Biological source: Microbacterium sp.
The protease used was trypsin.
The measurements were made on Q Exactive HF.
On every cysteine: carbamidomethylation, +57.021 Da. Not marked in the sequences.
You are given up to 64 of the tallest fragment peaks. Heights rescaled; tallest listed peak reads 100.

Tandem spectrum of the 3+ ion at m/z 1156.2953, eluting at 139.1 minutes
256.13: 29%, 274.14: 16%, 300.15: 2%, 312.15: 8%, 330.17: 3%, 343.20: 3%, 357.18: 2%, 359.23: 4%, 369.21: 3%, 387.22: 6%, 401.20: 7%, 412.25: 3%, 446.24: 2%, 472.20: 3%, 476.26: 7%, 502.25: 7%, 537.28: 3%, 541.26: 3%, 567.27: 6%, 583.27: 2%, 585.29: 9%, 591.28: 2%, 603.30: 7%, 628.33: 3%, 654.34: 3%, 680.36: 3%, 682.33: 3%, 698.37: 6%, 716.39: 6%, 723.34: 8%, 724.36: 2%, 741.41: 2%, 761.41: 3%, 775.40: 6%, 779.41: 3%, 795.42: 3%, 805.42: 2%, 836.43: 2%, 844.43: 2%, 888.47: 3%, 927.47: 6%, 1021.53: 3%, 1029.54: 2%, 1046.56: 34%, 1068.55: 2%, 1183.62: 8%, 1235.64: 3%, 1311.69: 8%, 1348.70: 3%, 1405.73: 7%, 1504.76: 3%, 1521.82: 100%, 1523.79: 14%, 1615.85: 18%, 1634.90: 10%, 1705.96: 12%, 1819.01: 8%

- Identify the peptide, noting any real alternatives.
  {"TTAIDTLQTIFSEQVLAIPLGAHPLLGEFNTR": "99%"}

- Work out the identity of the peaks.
  b3-H2O at 256.13, b3 at 274.14, internal AID at 300.15, internal IDT-H2O at 312.15, internal IDT at 330.17, internal TLQ at 343.20, internal EQV at 357.18, a4 at 359.23, b4-H2O at 369.21, b4 at 387.22, internal TAID at 401.20, internal QVLA at 412.25, internal PLGAH at 476.26, b5 at 502.25, y4 at 537.28, b6-H2O at 585.29, b6 at 603.30, b7-H2O at 698.37, b7 at 716.39, y6 at 723.34, y14^2 at 761.41, y7 at 836.43, b8 at 844.43, b9-H2O at 927.47, y9-NH3 at 1029.54, y9 at 1046.56, y10 at 1183.62, y12 at 1311.69, y14 at 1521.82, y15 at 1634.90, y16 at 1705.96, y17 at 1819.01

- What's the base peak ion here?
  Assignment for m/z 1521.82: y14, i.e. the last 14 residues (PLGAHPLLGEFNTR), charge 1+.

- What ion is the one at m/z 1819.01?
  The ion observed at m/z 1819.01 is y17. It represents the last 17 residues (LAIPLGAHPLLGEFNTR), charge 1+.